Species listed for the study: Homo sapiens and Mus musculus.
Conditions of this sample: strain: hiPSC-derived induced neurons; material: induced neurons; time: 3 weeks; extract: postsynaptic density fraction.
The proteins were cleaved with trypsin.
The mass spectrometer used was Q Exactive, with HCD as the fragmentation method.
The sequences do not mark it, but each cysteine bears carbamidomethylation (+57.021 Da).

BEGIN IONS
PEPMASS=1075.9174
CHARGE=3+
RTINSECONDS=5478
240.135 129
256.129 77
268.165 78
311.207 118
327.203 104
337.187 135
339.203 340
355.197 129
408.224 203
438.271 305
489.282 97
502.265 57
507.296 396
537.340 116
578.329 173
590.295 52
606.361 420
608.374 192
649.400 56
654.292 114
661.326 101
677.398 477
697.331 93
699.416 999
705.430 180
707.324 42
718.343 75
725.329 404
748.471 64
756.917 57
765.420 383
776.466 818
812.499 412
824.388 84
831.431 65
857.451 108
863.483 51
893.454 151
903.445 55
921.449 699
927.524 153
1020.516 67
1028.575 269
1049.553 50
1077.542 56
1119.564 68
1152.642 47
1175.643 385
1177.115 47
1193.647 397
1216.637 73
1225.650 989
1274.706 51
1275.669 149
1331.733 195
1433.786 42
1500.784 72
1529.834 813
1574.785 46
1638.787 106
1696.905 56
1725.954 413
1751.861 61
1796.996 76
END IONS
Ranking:
1. VAPAPAAVVPPTGPGM(ox)APVPTGVFTDIPISNIR [very high]
PTMs: oxidation on M16
Molecular formula: C147H237N37O42S
Calculated mass: 3224.7268 Da
Mass error: +1.1 ppm
Explained intensity: 72%
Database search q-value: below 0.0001
From protein: Dihydrolipoyllysine-residue acetyltransferase component of pyruvate dehydrogenase complex, mitochondrial (DLAT, P10515)
Location: 397-429
Interpreted peaks: 240.135 internal APA, 256.129 internal PTG, 268.165 b3+, 311.207 a4+, 337.187 internal APAP, 339.203 b4+, 355.197 internal VPTG, 408.224 internal PAPAA, 438.271 internal PAAVV, 489.282 y4+, 502.265 internal PTGVF, 507.296 b6+, 578.329 b7+, 649.400 a8+, 677.398 b8+, 699.416 y6+, 748.471 a9+, 765.420 y14++, 776.466 b9+, 812.499 y7+, 863.483 y16++, 927.524 y8+, 1028.575 y9+, 1049.553 y20++, 1175.643 y10+, 1177.115 y23++, 1193.647 y24-CH4SO++, 1216.637 y24-H2O++, 1225.650 y24++, 1274.706 y11+, 1331.733 y12+, 1500.784 b17+, 1529.834 y14+, 1696.905 b19+, 1725.954 y16+, 1796.996 y17+